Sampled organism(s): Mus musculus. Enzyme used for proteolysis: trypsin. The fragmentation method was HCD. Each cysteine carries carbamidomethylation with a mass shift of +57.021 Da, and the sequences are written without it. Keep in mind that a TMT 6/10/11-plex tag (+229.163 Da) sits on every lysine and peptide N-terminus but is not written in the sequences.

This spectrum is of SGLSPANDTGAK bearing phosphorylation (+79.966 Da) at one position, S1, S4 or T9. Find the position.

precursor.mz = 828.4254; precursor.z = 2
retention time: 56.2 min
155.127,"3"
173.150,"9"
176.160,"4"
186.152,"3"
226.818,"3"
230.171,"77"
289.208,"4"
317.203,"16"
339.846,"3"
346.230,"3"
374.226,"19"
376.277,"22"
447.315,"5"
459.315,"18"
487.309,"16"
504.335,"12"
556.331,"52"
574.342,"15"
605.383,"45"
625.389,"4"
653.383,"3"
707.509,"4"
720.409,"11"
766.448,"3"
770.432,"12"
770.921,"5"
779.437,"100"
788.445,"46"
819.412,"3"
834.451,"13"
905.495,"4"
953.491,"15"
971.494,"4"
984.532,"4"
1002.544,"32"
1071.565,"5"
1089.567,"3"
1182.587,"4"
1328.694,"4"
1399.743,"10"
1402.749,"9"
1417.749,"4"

Modification site S4, peptide SGLS(ph)PANDTGAK. S4 accounts for b1 at 317.203 and b2 at 374.226, which S1 cannot do. S4 fits y4 at 605.383, y6 at 834.451 and y8 at 1002.544; the alternative, T9, fails to.

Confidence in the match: secure
Peak labels:
230.17	whole tag
289.21	a1
317.20	b1
346.23	a2
374.23	b2
376.28	y1
447.32	y2
459.32	a3
487.31	b3
504.34	y3
556.33	b4-H3PO4
605.38	y4
653.38	b5-H3PO4
720.41	y5
779.44	prec-H3PO4^2
834.45	y6
905.50	y7
953.49	b8-H3PO4
984.53	y8-H2O
1002.54	y8
1071.57	y9-H3PO4